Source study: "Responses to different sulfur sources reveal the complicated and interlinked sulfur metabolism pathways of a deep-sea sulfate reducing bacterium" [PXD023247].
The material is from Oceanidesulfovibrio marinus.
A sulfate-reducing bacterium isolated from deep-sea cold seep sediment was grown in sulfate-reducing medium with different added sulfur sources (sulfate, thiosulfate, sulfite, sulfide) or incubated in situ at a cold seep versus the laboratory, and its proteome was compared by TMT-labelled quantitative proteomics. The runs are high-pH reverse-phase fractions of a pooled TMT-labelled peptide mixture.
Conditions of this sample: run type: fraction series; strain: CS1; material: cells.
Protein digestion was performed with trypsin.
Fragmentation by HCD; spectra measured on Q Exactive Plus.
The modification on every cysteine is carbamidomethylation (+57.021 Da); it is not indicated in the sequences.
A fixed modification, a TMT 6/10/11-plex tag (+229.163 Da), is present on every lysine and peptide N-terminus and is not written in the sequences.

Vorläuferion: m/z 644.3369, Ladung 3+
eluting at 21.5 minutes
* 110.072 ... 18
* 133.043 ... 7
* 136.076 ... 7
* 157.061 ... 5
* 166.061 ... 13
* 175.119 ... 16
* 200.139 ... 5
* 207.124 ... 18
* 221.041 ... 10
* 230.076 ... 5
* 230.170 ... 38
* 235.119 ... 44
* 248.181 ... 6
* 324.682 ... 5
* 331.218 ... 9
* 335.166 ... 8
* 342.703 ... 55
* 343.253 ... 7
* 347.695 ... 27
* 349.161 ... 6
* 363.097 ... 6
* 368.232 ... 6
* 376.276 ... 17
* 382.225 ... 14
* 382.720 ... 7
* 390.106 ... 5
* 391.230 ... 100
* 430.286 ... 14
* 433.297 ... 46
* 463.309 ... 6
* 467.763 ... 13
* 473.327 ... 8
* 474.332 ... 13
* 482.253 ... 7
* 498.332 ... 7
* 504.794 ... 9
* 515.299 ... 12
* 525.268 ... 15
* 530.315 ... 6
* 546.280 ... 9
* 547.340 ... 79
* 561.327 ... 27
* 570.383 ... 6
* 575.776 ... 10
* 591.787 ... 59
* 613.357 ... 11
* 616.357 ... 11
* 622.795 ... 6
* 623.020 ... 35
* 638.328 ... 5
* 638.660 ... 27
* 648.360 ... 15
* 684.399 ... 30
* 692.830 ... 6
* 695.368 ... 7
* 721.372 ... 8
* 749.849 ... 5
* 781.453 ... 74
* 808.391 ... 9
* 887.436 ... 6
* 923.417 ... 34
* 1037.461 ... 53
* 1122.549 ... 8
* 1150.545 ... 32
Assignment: TVMSCDNLPHNGK
Estimated confidence: 0.99
Next best: none found
Mods: only the fixed ones | Molecular formula: C75[13C]8H137N21[15N]2O25S2 | Calculated mass: 1929.9806 Da | Precursor error: +4.3 ppm | Intensity explained: 68% | Bond coverage: 12 of 12 | Cleavage: one end was not made by the enzyme | Order not fixed by the main ion series: none
Peaks accounted for: 110.07 [immonium H], 133.04 [immonium C(cam)], 207.12 [internal-PH-CO], 230.08 [internal-DN], 230.17 [intact tag], 235.12 [internal-PH], 331.22 [b1], 342.70 [y4(2+)], 349.16 [internal-PHN], 363.10 [internal-SCD], 376.28 [y1], 382.72 [y5-NH3(2+)], 390.11 [internal-CDN], 391.23 [y5(2+)], 430.29 [b2], 433.30 [y2], 504.79 [y7(2+)], 530.32 [y3-NH3], 547.34 [y3], 561.33 [b3], 638.33 [p-H2O(3+)], 638.66 [p-NH3(3+)], 648.36 [b4], 684.40 [y4], 692.83 [b10(2+)], 749.85 [b11(2+)], 781.45 [y5], 808.39 [b5], 923.42 [b6], 1037.46 [b7], 1122.55 [a8], 1150.55 [b8]